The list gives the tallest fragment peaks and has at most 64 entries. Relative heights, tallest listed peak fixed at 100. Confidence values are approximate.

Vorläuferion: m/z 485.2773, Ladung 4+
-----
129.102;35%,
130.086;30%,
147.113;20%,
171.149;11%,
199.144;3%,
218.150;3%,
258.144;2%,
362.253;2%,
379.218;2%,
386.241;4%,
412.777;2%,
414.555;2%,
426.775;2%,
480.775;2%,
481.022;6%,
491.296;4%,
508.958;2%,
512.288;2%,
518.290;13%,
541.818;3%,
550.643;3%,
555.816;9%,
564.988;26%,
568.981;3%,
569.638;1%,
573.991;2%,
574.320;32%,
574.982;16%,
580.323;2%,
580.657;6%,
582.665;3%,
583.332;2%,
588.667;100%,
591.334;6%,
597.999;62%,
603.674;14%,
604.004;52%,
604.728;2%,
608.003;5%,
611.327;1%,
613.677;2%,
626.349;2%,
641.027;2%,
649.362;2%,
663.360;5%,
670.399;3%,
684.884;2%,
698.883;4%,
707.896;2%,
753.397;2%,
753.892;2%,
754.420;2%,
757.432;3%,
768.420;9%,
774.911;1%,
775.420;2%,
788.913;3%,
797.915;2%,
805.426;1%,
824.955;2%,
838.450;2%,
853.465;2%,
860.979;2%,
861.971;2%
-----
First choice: VVLRVREEEASGARPAAK, 99%
Theoretical neutral mass: 1937.0807 Da
Mass error: -0.3 ppm
Backbone bonds with an ion: 14 of 17
Protein: Fatty acid synthase (LOC113498344, A0A7E5W0P0)
Protein positions: 1752-1769
Precursor neutral mass: 1937.080 Da
Fragment ions: 147.113 (y1) | 218.150 (y2) | 386.241 (y4) | 670.399 (y7) | 757.432 (y8) | 379.218 (y8^2) | 580.657 (y16^3) | 613.677 (y17^3) | 199.144 (b2) | 362.253 (b6^2) | 426.775 (b7^2) | 491.296 (b8^2) | 555.816 (b9^2) | 591.334 (b10^2) | 663.360 (b12^2) | 698.883 (b13^2) | 518.290 (b14^3) | 550.643 (b15^3) | 860.979 (b16^2) | 574.320 (b16^3) | 597.999 (b17^3) | 129.102 (y1-H2O) | 130.086 (y1-NH3) | 805.426 (y15-NH3^2) | 861.971 (y16-NH3^2) | 768.420 (b14-NH3^2) | 171.149 (a2) | 480.775 (p-H2O^4) | 481.022 (p-NH3^4)

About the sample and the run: This sample is of Trichoplusia ni origin. Recorded for this sample: strain: High Five cells; material: purified recombinant human UBR4/KCMF1/CALM1 complex with copurified insect proteins; extract: HisTrap affinity and size-exclusion purification. Digestion of the proteins employed trypsin. Acquisition: HCD on Orbitrap Exploris 480.